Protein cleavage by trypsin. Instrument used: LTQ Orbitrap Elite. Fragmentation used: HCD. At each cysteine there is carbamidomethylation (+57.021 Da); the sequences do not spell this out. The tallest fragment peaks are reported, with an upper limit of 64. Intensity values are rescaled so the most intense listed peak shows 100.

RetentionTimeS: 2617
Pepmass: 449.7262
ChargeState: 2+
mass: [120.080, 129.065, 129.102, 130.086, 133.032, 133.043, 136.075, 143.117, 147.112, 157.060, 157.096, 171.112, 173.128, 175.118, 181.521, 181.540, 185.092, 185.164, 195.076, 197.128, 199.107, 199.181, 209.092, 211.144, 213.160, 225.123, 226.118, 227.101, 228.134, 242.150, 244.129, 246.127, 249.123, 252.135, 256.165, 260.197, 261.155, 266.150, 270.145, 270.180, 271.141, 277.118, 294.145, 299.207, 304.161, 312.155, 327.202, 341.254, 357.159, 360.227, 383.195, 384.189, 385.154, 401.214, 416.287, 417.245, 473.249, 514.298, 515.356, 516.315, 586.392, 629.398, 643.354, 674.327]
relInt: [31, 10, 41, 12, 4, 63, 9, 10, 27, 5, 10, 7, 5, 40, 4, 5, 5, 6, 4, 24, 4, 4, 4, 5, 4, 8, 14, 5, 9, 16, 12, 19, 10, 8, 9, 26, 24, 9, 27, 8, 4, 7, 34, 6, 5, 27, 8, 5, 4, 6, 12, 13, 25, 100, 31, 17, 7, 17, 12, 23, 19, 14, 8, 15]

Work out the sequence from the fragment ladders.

The precursor appears at m/z 449.7262 with charge 2+; its neutral mass is 897.438 Da.

For the y series, read from the C-terminus and start from water plus a proton (19.018):
y1 175.118: +156.100 = R
y2 304.161: +129.043 = E
y3 401.214: +97.053 = P
y4 514.298: +113.084 = L/I
y5 674.327: +160.029 = C(+57.02)
Last y ion to MH+: 224.12 = a gap (residues unknown)

b ladder, read from the N-terminal end, beginning with a proton (1.007):
b? 225.123: +224.116 = a gap (residues unknown)
b? 385.154: +160.031 = C(+57.02)

From these steps alone: {224.116}CLPER. L = Leu or Ile.

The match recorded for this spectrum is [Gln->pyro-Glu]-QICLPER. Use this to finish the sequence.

[Gln->pyro-Glu]-QI weighs 224.116, for the gap of 224.116.
The whole peptide comes to 897.438 Da, against 897.438 measured.

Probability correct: 0.99
Peak assignments:
175.118  y1 +R
304.161  y2 +E
401.214  y3 +P
514.298  y4 +L
674.327  y5 +C
225.123  b2 +[Gln->pyro-Glu]-QI
385.154  b3 +C
384.189  y3-NH3
197.128  a2
357.159  a3
133.043  immonium C(cam)